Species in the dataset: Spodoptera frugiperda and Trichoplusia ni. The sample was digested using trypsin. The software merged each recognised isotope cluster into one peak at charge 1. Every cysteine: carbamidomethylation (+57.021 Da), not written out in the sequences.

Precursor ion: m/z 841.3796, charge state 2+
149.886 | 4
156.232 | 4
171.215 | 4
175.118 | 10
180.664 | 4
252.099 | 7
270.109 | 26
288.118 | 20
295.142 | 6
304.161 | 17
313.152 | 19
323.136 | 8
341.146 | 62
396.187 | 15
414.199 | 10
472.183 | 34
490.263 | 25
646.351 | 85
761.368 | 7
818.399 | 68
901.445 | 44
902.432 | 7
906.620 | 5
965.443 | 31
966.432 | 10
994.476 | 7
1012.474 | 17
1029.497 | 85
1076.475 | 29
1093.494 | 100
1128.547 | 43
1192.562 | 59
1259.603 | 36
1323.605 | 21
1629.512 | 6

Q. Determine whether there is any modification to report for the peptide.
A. Yes, the peptide has oxidation on M8.

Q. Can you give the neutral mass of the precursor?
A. 1680.745 Da = 2 × (m/z − 1.00728).

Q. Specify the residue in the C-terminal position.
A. Arginine, i.e. R.

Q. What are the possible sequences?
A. EGTAMVQM(+15.99)GDGVSVER - almost certain

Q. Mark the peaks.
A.
mz,ion
1093.494,y10
1029.497,y10-CH4SO
646.351,y6
818.399,y8
341.146,b4-H2O
1192.562,y11
1259.603,y12-CH4SO
472.183,b5-H2O
965.443,y9
1076.475,y10-NH3
270.109,b3-H2O
490.263,y4
1323.605,y12
288.118,b3
304.161,y2
175.118,y1

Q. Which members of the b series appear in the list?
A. b3.

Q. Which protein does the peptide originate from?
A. Heterogeneous nuclear ribonucleoprotein L isoform X1 (LOC113505570, A0A7E5WV38, Trichoplusia ni), residues 305 to 320.

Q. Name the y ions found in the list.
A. y1, y2, y4, y6, y8, y9, y10, y11 and y12.